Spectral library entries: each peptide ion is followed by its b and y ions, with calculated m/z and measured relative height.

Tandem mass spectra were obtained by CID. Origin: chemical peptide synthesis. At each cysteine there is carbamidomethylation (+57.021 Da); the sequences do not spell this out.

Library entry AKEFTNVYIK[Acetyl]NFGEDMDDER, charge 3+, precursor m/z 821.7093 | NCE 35
304.16 (12.0) <y2>
329.18 (1.0) <b3>
333.13 (3.0) <y5^2>
395.71 (3.0) <b7^2>
419.19 (7.0) <y3>
455.17 (5.0) <y7^2>
476.25 (5.0) <b4>
477.24 (2.0) <b8^2>
483.68 (4.0) <y8^2>
534.22 (14.0) <y4>
557.21 (12.0) <y9^2>
577.30 (7.0) <b5>
614.23 (13.0) <y10^2>
618.83 (19.0) <b10^2>
665.26 (13.0) <y5>
675.86 (16.0) <b11^2>
691.34 (18.0) <b6>
699.29 (52.0) <y11^2>
749.39 (71.0) <b12^2>
755.83 (39.0) <y12^2>
777.90 (21.0) <b13^2>
780.28 (44.0) <y6>
790.41 (33.0) <b7>
837.36 (20.0) <y13^2>
842.42 (14.0) <b14^2>
886.89 (4.0) <y14^2>
899.94 (13.0) <b15^2>
909.33 (28.0) <y7>
943.91 (3.0) <y15^2>
953.47 (23.0) <b8>
965.46 (9.0) <b16^2>
966.35 (100.0) <y8>
994.44 (6.0) <y16^2>
1022.97 (13.0) <b17^2>
1066.56 (31.0) <b9>
1067.97 (13.0) <y17^2>
1080.48 (25.0) <b18^2>
1113.42 (35.0) <y9>
1132.49 (4.0) <y18^2>
1145.00 (10.0) <b19^2>
1196.54 (2.0) <y19^2>
1227.46 (38.0) <y10>
1236.66 (14.0) <b10>
1350.71 (4.0) <b11>
1397.56 (12.0) <y11>
1497.77 (5.0) <b12>

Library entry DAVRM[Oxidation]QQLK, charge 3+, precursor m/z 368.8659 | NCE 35
147.11 (3.0) <y1>
187.07 (9.0) <b2>
221.62 (1.0) <b4^2>
258.66 (1.0) <y4^2>
260.20 (3.0) <y2>
286.14 (2.0) <b3>
295.14 (2.0) <b5^2>
332.18 (1.0) <y5^2>
359.17 (5.0) <b6^2>
388.26 (2.0) <y3>
410.23 (22.0) <y6^2>
423.20 (2.0) <b7^2>
442.24 (2.0) <b4>
459.76 (100.0) <y7^2>
479.74 (4.0) <b8^2>
495.28 (23.0) <y8^2>
516.31 (1.0) <y4>

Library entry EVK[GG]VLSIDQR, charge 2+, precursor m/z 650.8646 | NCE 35
303.18 (62.0) <y2>
342.21 (14.0) <b5^2>
418.20 (39.0) <y3>
471.26 (28.0) <b3>
531.29 (22.0) <y4>
536.81 (79.0) <y8^2>
570.32 (9.0) <b4>
586.34 (8.0) <y9^2>
618.32 (100.0) <y5>
683.41 (12.0) <b5>
731.40 (86.0) <y6>
770.44 (8.0) <b6>
830.47 (65.0) <y7>
883.52 (12.0) <b7>
998.55 (22.0) <b8>
1072.61 (5.0) <y8>
1126.61 (2.0) <b9>

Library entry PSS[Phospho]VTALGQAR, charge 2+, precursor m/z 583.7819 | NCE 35
175.12 (2.0) <y1>
185.09 (3.0) <b2>
246.16 (3.0) <y2>
352.09 (4.0) <b3>
374.21 (4.0) <y3>
431.24 (44.0) <y4>
451.16 (1.0) <b4>
491.74 (1.0) <y9^2>
535.26 (100.0) <y10^2>
544.32 (27.0) <y5>
552.21 (10.0) <b5>
615.36 (24.0) <y6>
623.24 (2.0) <b6>
716.40 (52.0) <y7>
736.33 (4.0) <b7>
815.47 (10.0) <y8>
921.41 (1.0) <b9>
982.47 (4.0) <y9>
992.44 (1.0) <b10>
1069.50 (1.0) <y10>

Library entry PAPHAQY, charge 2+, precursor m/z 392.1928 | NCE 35
169.10 (24.0) <b2>
182.08 (15.0) <y1>
202.11 (1.0) <b4^2>
237.63 (2.0) <b5^2>
266.15 (4.0) <b3>
301.66 (100.0) <b6^2>
310.14 (22.0) <y2>
381.18 (22.0) <y3>
403.21 (26.0) <b4>
474.25 (25.0) <b5>
518.24 (3.0) <y4>
602.30 (24.0) <b6>
615.29 (75.0) <y5>
686.33 (6.0) <y6>

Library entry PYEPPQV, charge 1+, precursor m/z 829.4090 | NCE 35
343.20 (13.0) <y3>
440.25 (100.0) <y4>
487.22 (3.0) <b4>
569.29 (5.0) <y5>
712.33 (14.0) <b6>

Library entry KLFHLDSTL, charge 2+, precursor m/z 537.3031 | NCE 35
233.15 (13.0) <y2>
242.19 (3.0) <b2>
377.72 (3.0) <b6^2>
389.25 (9.0) <b3>
416.71 (7.0) <y7^2>
435.21 (9.0) <y4>
471.76 (100.0) <b8^2>
473.26 (5.0) <y8^2>
526.31 (21.0) <b4>
548.29 (2.0) <y5>
639.40 (25.0) <b5>
685.35 (15.0) <y6>
754.42 (14.0) <b6>
832.42 (8.0) <y7>
841.46 (9.0) <b7>
942.50 (7.0) <b8>
945.50 (12.0) <y8>

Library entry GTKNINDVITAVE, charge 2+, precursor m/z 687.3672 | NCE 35
247.13 (10.0) <y2>
287.17 (2.0) <b3>
318.17 (3.0) <y3>
401.21 (2.0) <b4>
419.21 (15.0) <y4>
514.30 (7.0) <b5>
528.79 (2.0) <b10^2>
532.30 (13.0) <y5>
564.31 (41.0) <b11^2>
613.84 (100.0) <b12^2>
628.34 (6.0) <b6>
631.37 (4.0) <y6>
658.86 (8.0) <y12^2>
743.37 (6.0) <b7>
746.39 (2.0) <y7>
842.44 (19.0) <b8>
860.44 (3.0) <y8>
955.52 (39.0) <b9>
1056.57 (12.0) <b10>
1087.56 (2.0) <y10>
1127.61 (25.0) <b11>
1226.67 (4.0) <b12>